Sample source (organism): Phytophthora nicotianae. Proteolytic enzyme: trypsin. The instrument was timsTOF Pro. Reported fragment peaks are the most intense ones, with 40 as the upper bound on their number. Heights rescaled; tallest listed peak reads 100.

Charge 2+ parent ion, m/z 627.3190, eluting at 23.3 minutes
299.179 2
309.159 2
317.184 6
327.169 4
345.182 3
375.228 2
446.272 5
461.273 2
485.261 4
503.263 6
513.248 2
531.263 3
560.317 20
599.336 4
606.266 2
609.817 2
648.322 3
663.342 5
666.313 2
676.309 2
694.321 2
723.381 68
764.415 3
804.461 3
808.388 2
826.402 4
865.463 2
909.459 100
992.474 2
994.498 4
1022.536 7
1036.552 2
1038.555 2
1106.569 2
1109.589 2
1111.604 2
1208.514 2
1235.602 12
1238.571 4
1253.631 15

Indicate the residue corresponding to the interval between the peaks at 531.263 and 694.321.
The gap is 163.058, which matches tyrosine (Y), residue mass 163.063.

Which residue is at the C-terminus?
Arginine (R)

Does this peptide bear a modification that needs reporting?
No modification to report.

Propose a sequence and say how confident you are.
GSSIWYNATVR (99%)

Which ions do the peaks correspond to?
375.228,y3
446.272,y4
560.317,y5
723.381,y6
909.459,y7
1022.536,y8
1109.589,y9
345.182,b4
531.263,b5
694.321,b6
503.263,y8-NH3 2+
327.169,b4-H2O
513.248,b5-H2O
676.309,b6-H2O
317.184,a4
1253.631,precursor

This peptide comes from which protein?
Ubiquitin-associated domain-containing protein 2 (AM587_10008953, A0A0W8CDK1), residues 71 to 81; it is shared, with other genes numbering 1.